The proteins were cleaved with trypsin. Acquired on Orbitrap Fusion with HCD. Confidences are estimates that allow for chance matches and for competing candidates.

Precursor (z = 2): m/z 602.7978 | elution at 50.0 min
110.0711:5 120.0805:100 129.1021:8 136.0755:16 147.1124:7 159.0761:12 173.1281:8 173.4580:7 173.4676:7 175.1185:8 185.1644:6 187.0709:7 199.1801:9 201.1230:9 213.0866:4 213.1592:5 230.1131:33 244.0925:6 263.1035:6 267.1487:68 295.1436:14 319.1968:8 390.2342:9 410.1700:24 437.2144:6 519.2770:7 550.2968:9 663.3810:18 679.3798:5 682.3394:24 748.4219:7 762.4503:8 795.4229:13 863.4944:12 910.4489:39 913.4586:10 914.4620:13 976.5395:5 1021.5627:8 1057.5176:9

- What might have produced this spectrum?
  FFDIYEATAK, probability 99%

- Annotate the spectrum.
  [(147.1124, "y1"), (319.1968, "y3"), (390.2342, "y4"), (519.2770, "y5"), (682.3394, "y6"), (795.4229, "y7"), (910.4489, "y8"), (1057.5176, "y9"), (295.1436, "b2"), (410.1700, "b3"), (129.1021, "y1-H2O"), (201.1230, "y2-NH3"), (267.1487, "a2"), (263.1035, "internal FD"), (120.0805, "Imm-F"), (136.0755, "Imm-Y")]

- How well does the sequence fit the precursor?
  The deviation from the calculated m/z of 602.7979 is -0.1 ppm.

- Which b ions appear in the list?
  b2 and b3.